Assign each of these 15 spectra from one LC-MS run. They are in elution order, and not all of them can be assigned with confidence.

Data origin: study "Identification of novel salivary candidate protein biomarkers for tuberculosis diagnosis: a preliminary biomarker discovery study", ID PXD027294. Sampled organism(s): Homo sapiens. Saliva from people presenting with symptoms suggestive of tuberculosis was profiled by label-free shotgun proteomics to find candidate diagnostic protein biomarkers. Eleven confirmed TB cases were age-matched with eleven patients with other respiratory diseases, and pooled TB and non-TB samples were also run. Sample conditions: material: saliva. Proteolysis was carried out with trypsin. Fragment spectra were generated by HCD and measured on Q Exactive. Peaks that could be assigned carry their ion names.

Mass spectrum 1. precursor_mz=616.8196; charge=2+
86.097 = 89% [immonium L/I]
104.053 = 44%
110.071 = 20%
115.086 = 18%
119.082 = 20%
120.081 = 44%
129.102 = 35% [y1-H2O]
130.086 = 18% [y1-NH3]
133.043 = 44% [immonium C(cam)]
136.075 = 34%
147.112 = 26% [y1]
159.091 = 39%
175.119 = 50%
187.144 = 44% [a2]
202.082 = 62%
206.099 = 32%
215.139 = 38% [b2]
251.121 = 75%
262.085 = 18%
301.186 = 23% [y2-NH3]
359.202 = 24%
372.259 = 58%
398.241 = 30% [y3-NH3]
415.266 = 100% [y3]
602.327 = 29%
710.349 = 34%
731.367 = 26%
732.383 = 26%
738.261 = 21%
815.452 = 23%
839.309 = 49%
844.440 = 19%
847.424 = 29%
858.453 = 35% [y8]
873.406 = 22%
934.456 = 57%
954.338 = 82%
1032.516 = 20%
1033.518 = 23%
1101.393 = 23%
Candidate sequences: {"ITC[+57.0215]SGDALPK[+43.0058]K": "40%"}

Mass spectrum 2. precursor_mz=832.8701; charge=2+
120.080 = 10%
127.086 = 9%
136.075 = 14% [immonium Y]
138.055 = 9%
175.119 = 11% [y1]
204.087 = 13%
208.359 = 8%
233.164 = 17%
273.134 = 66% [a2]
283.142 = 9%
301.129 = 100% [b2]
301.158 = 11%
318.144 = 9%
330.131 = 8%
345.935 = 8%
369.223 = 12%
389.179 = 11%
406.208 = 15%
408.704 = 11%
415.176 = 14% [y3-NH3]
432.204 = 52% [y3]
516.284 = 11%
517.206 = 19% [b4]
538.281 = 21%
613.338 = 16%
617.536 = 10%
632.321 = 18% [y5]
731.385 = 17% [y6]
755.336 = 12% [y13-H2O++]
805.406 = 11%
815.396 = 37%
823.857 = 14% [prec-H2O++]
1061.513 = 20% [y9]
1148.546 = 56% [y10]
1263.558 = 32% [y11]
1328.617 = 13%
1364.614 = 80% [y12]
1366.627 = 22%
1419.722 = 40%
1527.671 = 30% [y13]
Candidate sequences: {"HYTN[+0.9840]SSQDVTVPC[+57.0215]R": "99%"}
Modified residues: deamidation on N4 and carbamidomethylation on C13

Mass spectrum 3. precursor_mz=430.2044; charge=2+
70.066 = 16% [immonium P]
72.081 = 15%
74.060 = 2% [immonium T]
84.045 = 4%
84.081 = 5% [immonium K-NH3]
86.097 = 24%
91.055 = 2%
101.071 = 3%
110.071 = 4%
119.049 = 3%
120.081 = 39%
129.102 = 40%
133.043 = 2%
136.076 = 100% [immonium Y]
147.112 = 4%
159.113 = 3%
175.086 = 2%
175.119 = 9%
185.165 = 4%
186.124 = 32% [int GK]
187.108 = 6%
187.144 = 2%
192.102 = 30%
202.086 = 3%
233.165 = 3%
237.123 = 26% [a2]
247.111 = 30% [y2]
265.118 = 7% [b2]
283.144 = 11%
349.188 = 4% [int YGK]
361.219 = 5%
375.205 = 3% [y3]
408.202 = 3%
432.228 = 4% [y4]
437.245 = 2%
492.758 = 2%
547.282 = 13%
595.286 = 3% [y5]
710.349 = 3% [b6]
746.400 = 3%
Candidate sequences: {"YTYGKPM": "75%"}

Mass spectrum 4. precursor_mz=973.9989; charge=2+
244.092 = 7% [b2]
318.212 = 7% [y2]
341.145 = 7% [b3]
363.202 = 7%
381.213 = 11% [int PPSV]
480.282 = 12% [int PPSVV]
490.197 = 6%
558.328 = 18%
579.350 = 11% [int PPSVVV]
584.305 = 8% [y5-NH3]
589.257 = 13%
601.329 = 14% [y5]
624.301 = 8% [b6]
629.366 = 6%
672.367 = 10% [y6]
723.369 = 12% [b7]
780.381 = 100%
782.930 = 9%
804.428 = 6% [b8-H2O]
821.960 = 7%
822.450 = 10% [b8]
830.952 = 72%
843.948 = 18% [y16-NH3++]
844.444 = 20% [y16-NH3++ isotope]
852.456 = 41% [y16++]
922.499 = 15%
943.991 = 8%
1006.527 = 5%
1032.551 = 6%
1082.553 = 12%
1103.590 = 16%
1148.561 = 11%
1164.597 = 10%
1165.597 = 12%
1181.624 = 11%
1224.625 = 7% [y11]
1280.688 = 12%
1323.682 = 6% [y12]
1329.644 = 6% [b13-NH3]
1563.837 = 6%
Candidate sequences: {"QDPPSVVVTSHQAPGEK[+43.0058]K": "35%"}

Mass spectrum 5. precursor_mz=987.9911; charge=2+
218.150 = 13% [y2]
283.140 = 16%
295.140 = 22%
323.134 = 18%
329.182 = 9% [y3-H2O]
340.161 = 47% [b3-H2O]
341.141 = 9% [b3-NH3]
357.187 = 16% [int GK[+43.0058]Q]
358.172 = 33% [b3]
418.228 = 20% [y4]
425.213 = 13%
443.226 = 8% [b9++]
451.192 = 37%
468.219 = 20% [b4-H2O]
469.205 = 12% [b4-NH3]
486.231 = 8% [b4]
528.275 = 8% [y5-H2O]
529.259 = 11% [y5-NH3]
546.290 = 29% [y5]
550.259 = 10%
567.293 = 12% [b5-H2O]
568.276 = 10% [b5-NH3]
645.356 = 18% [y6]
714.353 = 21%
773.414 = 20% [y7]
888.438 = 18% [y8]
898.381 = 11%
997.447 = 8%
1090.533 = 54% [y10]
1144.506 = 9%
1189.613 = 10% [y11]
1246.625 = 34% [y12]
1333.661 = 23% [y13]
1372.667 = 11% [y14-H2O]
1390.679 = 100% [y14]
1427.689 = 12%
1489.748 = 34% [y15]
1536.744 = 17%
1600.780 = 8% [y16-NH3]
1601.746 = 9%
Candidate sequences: {"EGK[+43.0058]QVGSGVTTDQVQAEAK": "90%"}
Modified residues: carbamylation on K3

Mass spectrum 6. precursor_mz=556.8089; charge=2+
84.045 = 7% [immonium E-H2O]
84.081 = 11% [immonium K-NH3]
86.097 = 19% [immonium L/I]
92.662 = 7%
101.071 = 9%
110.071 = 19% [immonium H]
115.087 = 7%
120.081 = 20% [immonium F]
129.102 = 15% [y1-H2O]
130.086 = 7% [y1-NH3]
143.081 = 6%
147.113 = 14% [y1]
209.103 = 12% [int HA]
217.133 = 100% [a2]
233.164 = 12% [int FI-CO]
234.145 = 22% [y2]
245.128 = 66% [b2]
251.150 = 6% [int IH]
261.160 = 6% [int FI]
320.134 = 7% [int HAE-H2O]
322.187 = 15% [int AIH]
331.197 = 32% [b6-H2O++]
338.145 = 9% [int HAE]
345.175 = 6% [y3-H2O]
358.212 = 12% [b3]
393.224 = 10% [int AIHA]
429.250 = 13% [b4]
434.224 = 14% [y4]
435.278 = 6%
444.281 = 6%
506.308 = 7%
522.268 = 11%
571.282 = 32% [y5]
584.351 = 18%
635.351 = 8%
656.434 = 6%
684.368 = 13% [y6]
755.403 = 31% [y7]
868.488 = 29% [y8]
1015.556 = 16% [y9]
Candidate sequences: {"PFIAIHAESK": "99%"}
Modified residues: none

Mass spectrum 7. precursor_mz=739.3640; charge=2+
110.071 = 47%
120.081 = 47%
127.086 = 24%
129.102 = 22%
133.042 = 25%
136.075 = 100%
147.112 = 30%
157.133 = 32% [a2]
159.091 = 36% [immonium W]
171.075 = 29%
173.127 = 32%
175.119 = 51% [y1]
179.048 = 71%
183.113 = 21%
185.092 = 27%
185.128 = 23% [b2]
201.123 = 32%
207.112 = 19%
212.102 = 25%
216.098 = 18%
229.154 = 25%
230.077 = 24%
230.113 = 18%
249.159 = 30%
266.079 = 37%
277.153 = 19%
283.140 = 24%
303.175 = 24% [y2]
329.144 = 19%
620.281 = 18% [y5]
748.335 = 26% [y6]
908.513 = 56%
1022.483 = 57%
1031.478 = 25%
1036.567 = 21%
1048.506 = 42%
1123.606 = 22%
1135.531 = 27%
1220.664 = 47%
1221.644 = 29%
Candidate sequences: {"ALSTWK[+43.0058]QMGEQR": "35%"}

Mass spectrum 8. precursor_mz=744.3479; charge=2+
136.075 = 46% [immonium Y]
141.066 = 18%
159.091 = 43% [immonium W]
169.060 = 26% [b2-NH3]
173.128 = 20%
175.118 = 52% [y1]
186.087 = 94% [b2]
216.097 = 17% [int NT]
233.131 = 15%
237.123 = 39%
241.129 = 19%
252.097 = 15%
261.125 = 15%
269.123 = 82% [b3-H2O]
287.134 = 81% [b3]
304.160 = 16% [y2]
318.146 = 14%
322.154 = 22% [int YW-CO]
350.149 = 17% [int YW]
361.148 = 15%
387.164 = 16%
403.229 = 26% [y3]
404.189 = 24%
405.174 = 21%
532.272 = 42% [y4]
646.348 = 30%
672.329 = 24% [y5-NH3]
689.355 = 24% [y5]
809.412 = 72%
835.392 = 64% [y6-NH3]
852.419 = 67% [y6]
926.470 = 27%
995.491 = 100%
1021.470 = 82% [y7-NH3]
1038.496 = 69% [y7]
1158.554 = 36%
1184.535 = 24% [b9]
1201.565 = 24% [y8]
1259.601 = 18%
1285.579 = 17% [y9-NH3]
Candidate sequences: {"ANTYWYR[+0.9840]EVER": "90%"}
Modified residues: citrullination on R7; From protein: Alpha-2-macroglobulin-like protein 1 (A2ML1, A8K2U0)

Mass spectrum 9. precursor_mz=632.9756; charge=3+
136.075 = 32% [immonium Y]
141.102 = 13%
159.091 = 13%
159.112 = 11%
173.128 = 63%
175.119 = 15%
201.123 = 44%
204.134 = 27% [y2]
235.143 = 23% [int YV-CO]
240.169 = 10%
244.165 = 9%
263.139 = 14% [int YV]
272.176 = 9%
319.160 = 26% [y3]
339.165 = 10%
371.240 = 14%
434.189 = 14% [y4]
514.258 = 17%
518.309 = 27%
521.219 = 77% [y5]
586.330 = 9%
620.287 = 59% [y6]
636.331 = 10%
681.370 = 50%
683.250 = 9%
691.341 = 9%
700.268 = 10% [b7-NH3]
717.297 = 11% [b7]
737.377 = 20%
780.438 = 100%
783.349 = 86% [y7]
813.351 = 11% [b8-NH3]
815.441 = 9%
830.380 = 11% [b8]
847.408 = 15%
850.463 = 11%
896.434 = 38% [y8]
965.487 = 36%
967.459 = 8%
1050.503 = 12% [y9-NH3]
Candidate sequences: {"INGNC[+57.0215]TGIK[+43.0058]IYVSDDGK": "90%"}
Modified residues: carbamidomethylation on C5 and carbamylation on K9

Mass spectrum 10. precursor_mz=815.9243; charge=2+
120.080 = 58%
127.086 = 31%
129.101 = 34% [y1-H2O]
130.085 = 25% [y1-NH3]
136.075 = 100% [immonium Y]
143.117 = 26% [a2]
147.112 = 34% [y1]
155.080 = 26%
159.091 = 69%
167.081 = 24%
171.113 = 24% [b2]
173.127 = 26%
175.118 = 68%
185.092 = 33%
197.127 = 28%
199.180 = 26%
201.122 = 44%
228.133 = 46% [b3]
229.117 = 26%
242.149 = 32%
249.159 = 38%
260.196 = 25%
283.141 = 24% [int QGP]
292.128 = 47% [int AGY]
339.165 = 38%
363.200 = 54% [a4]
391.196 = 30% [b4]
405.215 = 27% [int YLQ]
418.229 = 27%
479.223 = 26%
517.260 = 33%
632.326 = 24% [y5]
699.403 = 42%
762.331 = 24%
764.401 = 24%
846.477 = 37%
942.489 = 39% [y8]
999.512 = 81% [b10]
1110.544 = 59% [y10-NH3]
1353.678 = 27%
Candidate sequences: {"VAGYLQGPNVNLEEK": "90%"}
Modified residues: none; From protein: Interleukin-1 receptor antagonist protein (IL1RN, P18510)

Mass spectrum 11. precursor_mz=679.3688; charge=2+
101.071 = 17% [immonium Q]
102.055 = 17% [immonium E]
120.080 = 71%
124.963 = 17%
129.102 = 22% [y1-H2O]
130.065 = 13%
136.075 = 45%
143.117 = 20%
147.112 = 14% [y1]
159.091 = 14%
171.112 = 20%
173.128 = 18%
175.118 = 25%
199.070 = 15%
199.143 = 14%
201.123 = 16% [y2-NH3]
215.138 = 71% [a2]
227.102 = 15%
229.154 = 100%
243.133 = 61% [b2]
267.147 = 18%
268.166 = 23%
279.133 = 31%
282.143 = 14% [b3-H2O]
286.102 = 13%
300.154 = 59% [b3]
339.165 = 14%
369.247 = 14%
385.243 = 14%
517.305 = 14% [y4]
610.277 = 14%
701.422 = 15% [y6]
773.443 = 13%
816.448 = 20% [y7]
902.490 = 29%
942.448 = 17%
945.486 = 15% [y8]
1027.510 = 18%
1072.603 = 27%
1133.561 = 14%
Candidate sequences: {"LEGLEDALQK[+43.0058]AK": "90%"}
Modified residues: carbamylation on K10

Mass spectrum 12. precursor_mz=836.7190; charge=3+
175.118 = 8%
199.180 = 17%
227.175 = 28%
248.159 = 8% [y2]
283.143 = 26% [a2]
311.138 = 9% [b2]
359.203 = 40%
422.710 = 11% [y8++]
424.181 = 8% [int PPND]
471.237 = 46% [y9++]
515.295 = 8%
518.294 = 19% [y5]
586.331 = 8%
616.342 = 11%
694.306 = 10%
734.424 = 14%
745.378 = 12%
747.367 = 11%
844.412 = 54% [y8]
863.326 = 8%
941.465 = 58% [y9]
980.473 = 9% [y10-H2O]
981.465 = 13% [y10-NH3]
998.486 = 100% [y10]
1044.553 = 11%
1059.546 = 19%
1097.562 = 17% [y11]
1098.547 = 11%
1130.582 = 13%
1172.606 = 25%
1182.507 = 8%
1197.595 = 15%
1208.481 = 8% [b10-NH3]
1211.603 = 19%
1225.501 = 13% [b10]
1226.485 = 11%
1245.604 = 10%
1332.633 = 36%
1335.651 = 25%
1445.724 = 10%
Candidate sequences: {"YFENGK[+43.0058]DVNDWVGPPNDNGVTK": "35%"}

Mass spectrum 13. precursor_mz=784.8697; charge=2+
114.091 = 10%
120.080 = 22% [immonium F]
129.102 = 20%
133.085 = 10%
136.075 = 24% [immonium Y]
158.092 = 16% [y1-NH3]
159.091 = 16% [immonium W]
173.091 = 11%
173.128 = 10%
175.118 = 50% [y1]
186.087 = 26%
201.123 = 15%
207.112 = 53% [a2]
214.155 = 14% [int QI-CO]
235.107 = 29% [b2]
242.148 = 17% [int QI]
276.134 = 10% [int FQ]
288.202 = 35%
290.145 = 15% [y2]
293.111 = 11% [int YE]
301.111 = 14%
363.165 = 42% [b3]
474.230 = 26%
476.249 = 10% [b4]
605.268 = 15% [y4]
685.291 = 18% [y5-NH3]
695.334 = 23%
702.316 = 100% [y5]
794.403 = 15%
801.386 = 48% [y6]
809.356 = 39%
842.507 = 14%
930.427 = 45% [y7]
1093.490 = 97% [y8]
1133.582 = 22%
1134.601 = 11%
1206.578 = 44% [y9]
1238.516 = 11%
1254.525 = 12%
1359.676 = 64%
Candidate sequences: {"SFQIYEVPWEDR": "99%"}
Modified residues: none; From protein: Cystatin-SA (CST2, P09228)

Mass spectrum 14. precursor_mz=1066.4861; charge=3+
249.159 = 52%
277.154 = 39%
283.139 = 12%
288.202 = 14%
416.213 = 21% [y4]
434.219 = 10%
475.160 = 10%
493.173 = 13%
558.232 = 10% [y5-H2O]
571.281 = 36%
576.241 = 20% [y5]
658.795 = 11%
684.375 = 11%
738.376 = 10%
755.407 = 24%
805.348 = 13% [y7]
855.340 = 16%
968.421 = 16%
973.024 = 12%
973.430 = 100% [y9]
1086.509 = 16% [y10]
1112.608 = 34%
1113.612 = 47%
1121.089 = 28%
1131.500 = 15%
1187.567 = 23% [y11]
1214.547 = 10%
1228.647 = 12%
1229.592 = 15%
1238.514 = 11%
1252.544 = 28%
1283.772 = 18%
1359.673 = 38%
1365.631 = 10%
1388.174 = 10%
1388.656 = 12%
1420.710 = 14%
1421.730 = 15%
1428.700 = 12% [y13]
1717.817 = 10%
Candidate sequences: {"N[+0.9840]FPPSQDASGDLYTTSSQLTLPATQC[+57.0215]PDGK": "25%", "NFPPSQ[+0.9840]DASGDLYTTSSQLTLPATQC[+57.0215]PDGK": "15%", "NFPPSQDASGDLYTTSSQLTLPATQC[+57.0215]PDGK isolated at M+1": "5%"}

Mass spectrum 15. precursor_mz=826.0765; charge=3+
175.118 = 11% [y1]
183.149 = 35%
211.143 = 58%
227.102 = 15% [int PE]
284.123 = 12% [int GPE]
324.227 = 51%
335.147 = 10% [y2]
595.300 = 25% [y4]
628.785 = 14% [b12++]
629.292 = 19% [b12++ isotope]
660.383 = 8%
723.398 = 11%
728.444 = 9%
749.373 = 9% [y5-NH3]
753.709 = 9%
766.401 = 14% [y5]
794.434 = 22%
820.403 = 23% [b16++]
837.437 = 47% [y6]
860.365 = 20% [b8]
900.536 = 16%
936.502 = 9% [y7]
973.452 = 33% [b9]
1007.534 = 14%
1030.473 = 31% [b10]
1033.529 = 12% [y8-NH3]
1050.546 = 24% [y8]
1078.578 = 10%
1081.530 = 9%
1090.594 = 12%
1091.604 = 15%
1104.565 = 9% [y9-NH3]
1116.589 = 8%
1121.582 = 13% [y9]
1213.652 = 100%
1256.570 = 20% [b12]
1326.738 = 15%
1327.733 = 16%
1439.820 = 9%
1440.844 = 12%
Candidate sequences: {"GSVTFHC[+57.0215]ALGPEVANVAK[+43.0058]FLC[+57.0215]R": "90%"}
Modified residues: carbamidomethylation on C7, carbamylation on K18 and carbamidomethylation on C21; From protein: Polymeric immunoglobulin receptor (PIGR, P01833)